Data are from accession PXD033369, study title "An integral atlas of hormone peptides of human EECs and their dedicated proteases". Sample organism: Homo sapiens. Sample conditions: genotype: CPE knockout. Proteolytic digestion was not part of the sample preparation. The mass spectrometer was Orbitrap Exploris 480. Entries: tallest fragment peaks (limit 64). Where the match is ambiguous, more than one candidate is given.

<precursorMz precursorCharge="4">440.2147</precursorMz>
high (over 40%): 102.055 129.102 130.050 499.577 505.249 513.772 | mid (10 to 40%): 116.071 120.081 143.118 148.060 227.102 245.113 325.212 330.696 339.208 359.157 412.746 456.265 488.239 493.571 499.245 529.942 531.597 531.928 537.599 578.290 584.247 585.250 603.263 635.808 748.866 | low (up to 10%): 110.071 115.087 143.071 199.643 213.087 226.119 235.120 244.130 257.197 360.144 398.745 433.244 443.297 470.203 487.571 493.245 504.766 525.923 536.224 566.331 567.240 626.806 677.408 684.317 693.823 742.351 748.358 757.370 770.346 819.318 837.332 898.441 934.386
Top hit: KKSVPHFSDEDKDPE
Confidence: 99%
Molecular formula: C76H116N20O28
Calculated monoisotopic mass: 1756.8268 Da
Precursor mass error: +1.6 ppm
Share of listed intensity explained: 70%
Bonds covered: 11 of 14
Protein match: Neuroendocrine protein 7B2 (SCG5, P05408)
Residues: 198-212
Organism: Homo sapiens
Observed mass: 1756.830 Da
Order taken from the database: S3-V4, P5-H6
Explained peaks: y1 at 148.060, y2 at 245.113, y3 at 360.144, y4 at 488.239, y5 at 603.263, b2 at 257.197, b2(2+) at 129.102, b4 at 443.297, b6 at 677.408, b6(2+) at 339.208, b7(2+) at 412.746, b8(2+) at 456.265, b9(2+) at 513.772, b10(2+) at 578.290, b11(2+) at 635.808, b13(2+) at 757.370, b13(3+) at 505.249, b14(3+) at 537.599, y1-H2O at 130.050, y2-H2O at 227.102, y5-H2O at 585.250, b6-NH3(2+) at 330.696, b9-H2O(2+) at 504.766, b11-H2O(2+) at 626.806, b13-H2O(2+) at 748.358, int DP at 213.087, int PH at 235.120, int DK at 244.130, int DKD at 359.157, int PHFSD at 584.247, imm(E) at 102.055, imm(H) at 110.071, imm(F) at 120.081, b13-H2O(2+) isotope at 748.866